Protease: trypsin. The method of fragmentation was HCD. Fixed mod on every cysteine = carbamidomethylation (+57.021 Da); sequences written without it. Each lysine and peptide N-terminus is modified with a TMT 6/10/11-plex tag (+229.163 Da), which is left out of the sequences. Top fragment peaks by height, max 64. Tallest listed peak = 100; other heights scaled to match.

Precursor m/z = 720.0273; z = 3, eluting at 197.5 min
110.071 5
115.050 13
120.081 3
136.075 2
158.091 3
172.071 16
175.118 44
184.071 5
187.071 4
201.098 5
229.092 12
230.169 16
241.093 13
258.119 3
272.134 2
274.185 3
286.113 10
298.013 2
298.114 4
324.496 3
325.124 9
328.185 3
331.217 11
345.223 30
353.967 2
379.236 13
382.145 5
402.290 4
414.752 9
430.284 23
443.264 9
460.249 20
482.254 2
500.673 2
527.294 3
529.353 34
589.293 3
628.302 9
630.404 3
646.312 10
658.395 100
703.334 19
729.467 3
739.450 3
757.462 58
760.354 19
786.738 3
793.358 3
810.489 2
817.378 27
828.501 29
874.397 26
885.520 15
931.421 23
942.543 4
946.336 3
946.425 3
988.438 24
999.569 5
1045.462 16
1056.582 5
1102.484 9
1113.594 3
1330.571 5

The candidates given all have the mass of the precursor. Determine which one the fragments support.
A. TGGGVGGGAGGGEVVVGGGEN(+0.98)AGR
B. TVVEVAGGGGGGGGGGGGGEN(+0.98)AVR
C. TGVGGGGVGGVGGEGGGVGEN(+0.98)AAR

The answer is B. Matched fragment ions of the b and y series: 3 for A, 25 for B and 2 for C.

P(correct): 99%
Assigned peaks: internal GG = 115.05 | y1-NH3 = 158.09 | internal GGG = 172.07 | y1 = 175.12 | internal GE = 187.07 | internal GGGG = 229.09 | cleaved tag = 230.17 | y2 = 274.19 | internal VVE = 328.19 | b1 = 331.22 | y3 = 345.22 | a2 = 402.29 | b2 = 430.28 | y4 = 460.25 | b3 = 529.35 | y5 = 589.29 | y6-H2O = 628.30 | a4 = 630.40 | y6 = 646.31 | b4 = 658.40 | y7 = 703.33 | a5 = 729.47 | b5-H2O = 739.45 | b5 = 757.46 | y8 = 760.35 | b6-H2O = 810.49 | y9 = 817.38 | b6 = 828.50 | y10 = 874.40 | b7 = 885.52 | y11 = 931.42 | b8 = 942.54 | y12 = 988.44 | b9 = 999.57 | y13 = 1045.46 | b10 = 1056.58 | y14 = 1102.48 | y18 = 1330.57